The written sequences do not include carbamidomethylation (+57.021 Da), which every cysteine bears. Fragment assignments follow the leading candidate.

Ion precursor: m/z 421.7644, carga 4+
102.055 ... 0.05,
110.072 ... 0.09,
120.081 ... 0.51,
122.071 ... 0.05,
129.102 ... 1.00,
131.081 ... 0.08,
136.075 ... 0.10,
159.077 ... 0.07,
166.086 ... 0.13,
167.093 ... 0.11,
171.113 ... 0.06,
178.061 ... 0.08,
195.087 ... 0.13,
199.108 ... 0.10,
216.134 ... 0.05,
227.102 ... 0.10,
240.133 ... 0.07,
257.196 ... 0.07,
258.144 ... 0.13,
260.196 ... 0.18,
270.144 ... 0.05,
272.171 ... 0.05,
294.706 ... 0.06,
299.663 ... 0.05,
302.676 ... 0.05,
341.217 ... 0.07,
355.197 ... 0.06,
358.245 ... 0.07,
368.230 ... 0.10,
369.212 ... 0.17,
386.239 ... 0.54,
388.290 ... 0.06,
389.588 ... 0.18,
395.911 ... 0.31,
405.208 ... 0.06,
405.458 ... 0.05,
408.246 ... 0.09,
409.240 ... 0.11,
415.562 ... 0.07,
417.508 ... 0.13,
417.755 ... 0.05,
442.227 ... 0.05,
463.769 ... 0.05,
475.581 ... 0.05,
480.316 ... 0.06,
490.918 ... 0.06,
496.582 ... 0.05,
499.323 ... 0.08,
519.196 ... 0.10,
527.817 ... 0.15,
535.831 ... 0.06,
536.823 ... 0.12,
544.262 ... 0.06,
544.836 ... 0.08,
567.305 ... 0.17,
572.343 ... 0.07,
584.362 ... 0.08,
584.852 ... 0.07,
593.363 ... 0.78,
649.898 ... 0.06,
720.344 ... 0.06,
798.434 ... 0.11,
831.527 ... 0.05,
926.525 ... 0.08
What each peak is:
y2 +KL 260.196
y3 +K 388.290
y5++ +TV 294.706
y7 +KD 831.527
y8++ +K 480.316
y9++ +E 544.836
y10++ +P 593.363
y10+++ 395.911
y11++ +I 649.898
b2 +KS 216.134
b4 +AV 386.239
b5 +I 499.323
y9-H2O++ 535.831
y10-H2O++ 584.362
y10-NH3++ 584.852
b2-NH3 199.108
b3-NH3 270.144
b4-H2O 368.230
b4-NH3 369.212
a4 358.245
prec-NH3++++ 417.508
int(SAV-H2O) 240.133
int(SAV) 258.144
int(PEK) 355.197
E immonium 102.055
Best match: KSAVIPEKKDTVKKL
Estimated confidence: confident, 99%
Not ruled out: none close
Modifications: none | Formula: C76H138N20O22 | Theoretical neutral mass: 1683.0295 Da | Error: -0.6 ppm | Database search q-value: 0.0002 | Source protein: STAM-binding protein (STAMBP, O95630) | Location: 81-95 | Species: Homo sapiens | Neutral mass: 1683.028 Da | Residues whose order the peaks leave open: K1-S2, A3-V4, K9-D10, T11-V12, K14-L15

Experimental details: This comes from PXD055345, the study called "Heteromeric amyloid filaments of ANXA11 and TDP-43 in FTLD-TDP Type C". This one is from Homo sapiens. Sarkosyl-insoluble filaments, HFIP disassembly, urea, reduction/alkylation, chymotrypsin digestion, STAGE-tip fractionation (5-60% MeCN), nanoLC C18, Q Exactive Plus, DDA top15. Recorded for this sample: material: prefrontal cortex, sarkosyl-insoluble filament extract; clinical group: FTLD-TDP type C; extract: sarkosyl-insoluble, chymotrypsin digest; fraction: 4. The sample was digested using chymotrypsin. Instrument used: Q Exactive Plus. Fragmentation used: HCD.